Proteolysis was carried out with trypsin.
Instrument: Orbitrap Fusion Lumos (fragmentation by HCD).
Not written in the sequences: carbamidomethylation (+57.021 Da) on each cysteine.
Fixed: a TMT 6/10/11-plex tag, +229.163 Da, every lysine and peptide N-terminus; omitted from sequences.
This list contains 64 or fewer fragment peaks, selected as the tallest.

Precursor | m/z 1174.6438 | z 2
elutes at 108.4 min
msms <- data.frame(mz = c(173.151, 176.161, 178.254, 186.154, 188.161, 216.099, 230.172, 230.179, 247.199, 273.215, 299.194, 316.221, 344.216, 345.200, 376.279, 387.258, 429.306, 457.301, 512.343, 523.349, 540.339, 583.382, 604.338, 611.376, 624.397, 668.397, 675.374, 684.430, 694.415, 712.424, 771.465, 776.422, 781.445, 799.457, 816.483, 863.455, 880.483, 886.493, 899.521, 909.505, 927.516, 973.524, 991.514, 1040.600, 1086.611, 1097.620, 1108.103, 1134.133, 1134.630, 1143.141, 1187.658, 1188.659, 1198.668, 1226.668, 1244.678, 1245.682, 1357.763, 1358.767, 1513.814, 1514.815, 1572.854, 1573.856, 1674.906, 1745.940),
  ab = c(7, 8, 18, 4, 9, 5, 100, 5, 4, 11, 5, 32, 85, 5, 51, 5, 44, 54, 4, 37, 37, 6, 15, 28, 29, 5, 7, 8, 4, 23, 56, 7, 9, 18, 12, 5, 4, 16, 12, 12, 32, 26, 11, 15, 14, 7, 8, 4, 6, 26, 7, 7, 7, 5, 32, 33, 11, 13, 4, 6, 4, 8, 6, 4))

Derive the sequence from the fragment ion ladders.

For precursor m/z 1174.6438 and charge 2+: neutral mass 2347.273 Da.

Beginning at water plus a proton (19.018), read the y ions from the C-terminus:
y1 376.279: +357.261 = K(+229.16)
y2 523.349: +147.070 = F
y3 624.397: +101.048 = T
y4 771.465: +147.068 = F
y5 886.493: +115.028 = D
y6 973.524: +87.031 = S
y7 1086.611: +113.087 = L/I
y8 1187.658: +101.047 = T
y9 1244.678: +57.020 = G
y10 1357.763: +113.085 = L/I
y12 1572.854: +215.091 = a gap (could be N + T, or Q + S, in either order)
What is left from the last y ion to MH+: 775.43 = an unread stretch

b series from the N-terminal end, starting value H+ (1.007):
b1 344.216: +343.209 = N with the terminal +229.16
b2 457.301: +113.085 = L/I
b3 604.338: +147.037 = M(+15.99)
b4 675.374: +71.036 = A
b5 776.422: +101.048 = T
b6 863.455: +87.033 = S
b7 991.514: +128.059 = Q

Peptide match NLM(ox)ATSQIGTLSDFTFK; calc. mass 2347.250 Da. Telling L from I takes more than these masses.

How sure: 99%
Ion assignments:
230.172,whole tag
344.216,b1
771.465,y4
457.301,b2
376.279,y1
429.306,a2
540.339,b3-CH4SO
523.349,y2
1245.682,y9 13C
316.221,a1
1244.678,y9
927.516,b7-CH4SO
624.397,y3
611.376,b4-CH4SO
973.524,y6
712.424,b5-CH4SO
799.457,b6-CH4SO
886.493,y5
604.338,b3
1040.600,b8-CH4SO
1086.611,y7
1358.767,y10 13C
1357.763,y10
991.514,b7
675.374,b4
1198.668,b10-CH4SO
776.422,b5
1097.620,b9-CH4SO
1188.659,y8 13C
1187.658,y8
1514.815,b13-CH4SO 13C
863.455,b6
1226.668,y9-H2O
216.099,int SQ
1513.814,b13-CH4SO
1572.854,y12